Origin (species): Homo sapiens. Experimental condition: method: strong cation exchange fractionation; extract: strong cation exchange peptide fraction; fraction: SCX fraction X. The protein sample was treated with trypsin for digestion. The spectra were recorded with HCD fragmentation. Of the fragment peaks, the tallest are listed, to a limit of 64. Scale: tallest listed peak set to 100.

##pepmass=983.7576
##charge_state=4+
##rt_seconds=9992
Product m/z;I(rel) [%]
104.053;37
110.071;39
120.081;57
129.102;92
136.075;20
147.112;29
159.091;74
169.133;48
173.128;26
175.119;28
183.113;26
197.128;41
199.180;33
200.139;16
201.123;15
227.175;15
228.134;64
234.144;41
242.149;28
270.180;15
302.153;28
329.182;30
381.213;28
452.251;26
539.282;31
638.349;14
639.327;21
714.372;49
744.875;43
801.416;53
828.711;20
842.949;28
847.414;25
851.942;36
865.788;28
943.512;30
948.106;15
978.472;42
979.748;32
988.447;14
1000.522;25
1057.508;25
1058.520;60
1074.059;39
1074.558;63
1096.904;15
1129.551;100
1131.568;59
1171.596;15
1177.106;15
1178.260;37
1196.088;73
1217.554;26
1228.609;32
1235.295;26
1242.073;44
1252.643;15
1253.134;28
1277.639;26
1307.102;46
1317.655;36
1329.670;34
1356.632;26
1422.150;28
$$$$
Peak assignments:
y1 +R 175.12
y16++ 842.95
y19++ +DSL 1000.52
y20++ +F 1074.06
y21++ +D 1131.57
y22++ +E 1196.09
y23++ +I 1252.64
y34+++ 1235.30
b2 +LN 228.13
b3 +T 329.18
b10 1057.51
b13++ +IKE 714.37
b19-H2O++ 1058.52
a2 200.14
Imm-F 120.08
y20++ isotope 1074.56
y23++ isotope 1253.13
Leading candidate: LNTAEDAKDVIKEIEDFDSLEALRLEGNTVGVEAAR picked at isotope +1, 0.90
Molecular formula: C168H276N46O62
Intensity explained: 31%
Bonds covered: 10 of 35
Species: Homo sapiens
Neutral mass: 3931.001 Da (M+1 peak)